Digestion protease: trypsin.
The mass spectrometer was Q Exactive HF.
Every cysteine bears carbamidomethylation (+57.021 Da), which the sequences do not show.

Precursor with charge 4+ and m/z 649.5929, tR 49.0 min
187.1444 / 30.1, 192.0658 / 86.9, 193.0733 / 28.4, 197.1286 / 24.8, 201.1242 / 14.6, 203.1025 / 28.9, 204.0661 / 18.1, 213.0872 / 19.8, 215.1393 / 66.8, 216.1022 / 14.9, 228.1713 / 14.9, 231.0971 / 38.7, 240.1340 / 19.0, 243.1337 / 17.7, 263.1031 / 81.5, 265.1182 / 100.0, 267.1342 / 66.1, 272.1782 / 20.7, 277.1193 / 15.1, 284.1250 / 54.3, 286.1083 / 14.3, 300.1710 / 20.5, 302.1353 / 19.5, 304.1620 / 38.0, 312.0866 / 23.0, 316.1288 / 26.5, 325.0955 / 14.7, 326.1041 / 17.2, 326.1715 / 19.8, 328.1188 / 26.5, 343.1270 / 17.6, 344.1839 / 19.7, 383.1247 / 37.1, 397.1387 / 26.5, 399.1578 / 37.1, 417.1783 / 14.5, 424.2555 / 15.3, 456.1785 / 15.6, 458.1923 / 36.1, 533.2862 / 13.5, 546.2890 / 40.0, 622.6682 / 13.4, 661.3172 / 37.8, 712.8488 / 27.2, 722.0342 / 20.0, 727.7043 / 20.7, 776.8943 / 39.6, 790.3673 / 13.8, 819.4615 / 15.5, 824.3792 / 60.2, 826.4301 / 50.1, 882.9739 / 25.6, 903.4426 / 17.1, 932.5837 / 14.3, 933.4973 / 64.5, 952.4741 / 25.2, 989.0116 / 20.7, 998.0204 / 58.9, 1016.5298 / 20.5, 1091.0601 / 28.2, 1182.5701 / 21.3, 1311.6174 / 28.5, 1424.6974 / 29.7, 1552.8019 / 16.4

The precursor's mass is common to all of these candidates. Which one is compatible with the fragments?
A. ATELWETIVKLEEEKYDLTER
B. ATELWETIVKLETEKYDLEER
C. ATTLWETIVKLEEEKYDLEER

B, ATELWETIVKLETEKYDLEER. The b and y ion matches total 15 for A, 18 for B and 5 for C.

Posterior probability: 99%
Marked peaks:
284.13  b3-H2O
302.14  b3
304.16  y2
326.17  internal-TEL-H2O
344.18  internal-TEL
417.18  internal-WET
546.29  y4
622.67  y15³⁺
661.32  y5
712.85  y11²⁺
727.70  y17³⁺
776.89  y12²⁺
824.38  y6
826.43  y13²⁺
882.97  y14²⁺
933.50  y15²⁺
952.47  y7
989.01  y16-H2O²⁺
998.02  y16²⁺
1091.06  y17²⁺
1182.57  y9
1311.62  y10
1424.70  y11